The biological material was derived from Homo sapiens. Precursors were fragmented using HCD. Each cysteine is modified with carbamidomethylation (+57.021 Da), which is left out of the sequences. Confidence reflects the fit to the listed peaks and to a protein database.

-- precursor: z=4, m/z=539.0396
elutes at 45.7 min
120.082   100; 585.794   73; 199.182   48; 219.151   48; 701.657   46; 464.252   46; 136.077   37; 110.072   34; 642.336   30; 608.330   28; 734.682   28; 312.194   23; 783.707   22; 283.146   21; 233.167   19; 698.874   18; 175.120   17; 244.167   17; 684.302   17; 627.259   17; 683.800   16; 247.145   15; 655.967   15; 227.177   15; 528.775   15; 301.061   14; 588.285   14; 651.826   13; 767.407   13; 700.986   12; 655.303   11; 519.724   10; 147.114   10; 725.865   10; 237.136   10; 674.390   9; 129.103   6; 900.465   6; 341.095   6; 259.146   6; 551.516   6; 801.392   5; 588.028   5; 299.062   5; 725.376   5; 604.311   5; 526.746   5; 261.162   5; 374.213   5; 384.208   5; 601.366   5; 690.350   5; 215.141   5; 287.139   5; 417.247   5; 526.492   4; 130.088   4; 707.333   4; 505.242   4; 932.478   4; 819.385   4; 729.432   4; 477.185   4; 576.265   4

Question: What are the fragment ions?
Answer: 175.120 y1 +R; 374.213 y3 +QA; 608.330 y5 +PH; 464.252 y7^2 +YR; 528.775 y8^2 +E; 585.794 y9^2 +N; 642.336 y10^2 +I; 698.874 y11^2 +L; 767.407 y12^2 +H; 247.145 b2 +FV; 384.208 b3 +H; 219.151 a2; 199.182 int LI-28; 227.177 int LI; 237.136 int VH; 110.072 imm H; 120.082 imm F; 136.077 imm Y

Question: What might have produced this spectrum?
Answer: FVHVHHLINEYRPHQAR
Probability: 0.99
Other possibilities: none found

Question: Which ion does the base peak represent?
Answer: That peak, m/z 120.082, is imm F: the immonium ion of phenylalanine.

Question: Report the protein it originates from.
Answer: Mediator of RNA polymerase II transcription subunit 7 (MED7, O43513), residues 116 to 132.

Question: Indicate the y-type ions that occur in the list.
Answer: y1, y3, y5, y7, y8, y9, y10, y11 and y12.